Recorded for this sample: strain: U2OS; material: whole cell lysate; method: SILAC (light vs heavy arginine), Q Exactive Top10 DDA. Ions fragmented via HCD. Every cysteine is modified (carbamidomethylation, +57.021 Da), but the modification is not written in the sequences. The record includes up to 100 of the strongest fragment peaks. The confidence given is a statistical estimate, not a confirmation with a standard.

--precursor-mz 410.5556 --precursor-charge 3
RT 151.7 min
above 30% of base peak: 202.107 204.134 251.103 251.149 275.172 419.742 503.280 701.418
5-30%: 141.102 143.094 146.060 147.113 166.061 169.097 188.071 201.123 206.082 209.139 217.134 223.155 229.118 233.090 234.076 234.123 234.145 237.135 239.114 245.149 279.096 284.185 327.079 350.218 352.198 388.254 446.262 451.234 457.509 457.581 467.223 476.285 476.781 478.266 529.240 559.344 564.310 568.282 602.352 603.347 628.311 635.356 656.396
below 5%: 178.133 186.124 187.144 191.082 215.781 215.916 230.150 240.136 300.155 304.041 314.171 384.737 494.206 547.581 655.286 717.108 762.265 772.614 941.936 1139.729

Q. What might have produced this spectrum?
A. DYIHVVDLAKG
Confidence: 0.99

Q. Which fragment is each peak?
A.
* 186.124 = y2-H2O
* 201.123 = int(DL-CO)
* 204.134 = y2
* 209.139 = int(HV-CO)
* 223.155 = int(IH-CO)
* 229.118 = int(DL)
* 237.135 = int(HV)
* 251.103 = a2
* 251.149 = int(IH)
* 275.172 = y3
* 279.096 = b2
* 300.155 = int(DLA)
* 314.171 = int(VVD)
* 350.218 = int(IHV)
* 388.254 = y4
* 419.742 = y8 2+
* 476.285 = y9 2+
* 503.280 = y5
* 529.240 = b4
* 602.352 = y6
* 628.311 = b5
* 701.418 = y7

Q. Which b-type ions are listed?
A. b2, b4 and b5.

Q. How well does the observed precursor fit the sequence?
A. Calc. m/z 410.5557, error -0.2 ppm.

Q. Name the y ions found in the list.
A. y2, y3, y4, y5, y6, y7, y8 and y9.

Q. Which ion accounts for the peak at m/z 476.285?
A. The signal at m/z 476.285 corresponds to y9 2+, namely the last 9 residues (IHVVDLAKG), charge 2+.